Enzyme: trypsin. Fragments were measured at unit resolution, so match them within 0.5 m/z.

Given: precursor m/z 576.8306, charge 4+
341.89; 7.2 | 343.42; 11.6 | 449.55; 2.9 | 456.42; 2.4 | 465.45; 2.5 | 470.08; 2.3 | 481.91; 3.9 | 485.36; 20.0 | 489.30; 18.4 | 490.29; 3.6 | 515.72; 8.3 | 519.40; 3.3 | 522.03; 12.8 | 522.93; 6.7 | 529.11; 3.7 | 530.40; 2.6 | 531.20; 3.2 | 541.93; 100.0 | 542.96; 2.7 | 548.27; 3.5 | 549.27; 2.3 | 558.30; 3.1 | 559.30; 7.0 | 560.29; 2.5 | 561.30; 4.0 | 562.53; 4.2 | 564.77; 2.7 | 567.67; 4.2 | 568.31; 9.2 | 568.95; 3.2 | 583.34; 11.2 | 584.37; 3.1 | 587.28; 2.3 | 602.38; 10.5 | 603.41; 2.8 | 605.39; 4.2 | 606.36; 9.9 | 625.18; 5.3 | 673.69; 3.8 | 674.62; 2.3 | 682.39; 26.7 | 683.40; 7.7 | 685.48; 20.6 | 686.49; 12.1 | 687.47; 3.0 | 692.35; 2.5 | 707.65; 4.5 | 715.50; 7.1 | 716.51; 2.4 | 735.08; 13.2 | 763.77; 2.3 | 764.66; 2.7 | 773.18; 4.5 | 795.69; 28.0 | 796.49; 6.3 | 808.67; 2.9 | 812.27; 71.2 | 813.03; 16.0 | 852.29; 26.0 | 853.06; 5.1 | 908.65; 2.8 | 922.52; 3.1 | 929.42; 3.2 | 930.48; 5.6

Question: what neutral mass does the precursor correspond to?
Evaluating 4 × (m/z − 1.00728) gives 2303.293 Da.

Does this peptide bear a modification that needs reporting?
Nope.

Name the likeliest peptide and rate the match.
DKPEIVPLDKLPPFILPNMK [0.99]

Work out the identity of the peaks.
y(4): 489.30
y(4) isotope: 490.29
y(14)+++: 541.93
b(10)++: 568.31
b(5): 583.34
y(5): 602.38
y(5) isotope: 603.41
b(16)+++ or y(16)-H2O+++: 606.36
b(6): 682.39
b(6) isotope: 683.40
y(6): 715.50
y(6) isotope: 716.51
b(14)++: 795.69
y(14)++: 812.27
b(15)++: 852.29

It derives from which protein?
Testis-expressed sequence 2 protein (CGI_10025607, K1RZX4), residues 331 to 350 (other genes whose proteins hold it: 1).

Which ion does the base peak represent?
Ion: y(14)+++. m/z: 541.93. Corresponds to the last 14 residues (PLDKLPPFILPNMK), charge 3+.

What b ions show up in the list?
b5, b6, b10, b14 and b15.

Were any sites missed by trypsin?
Missed sites: 1, after K10.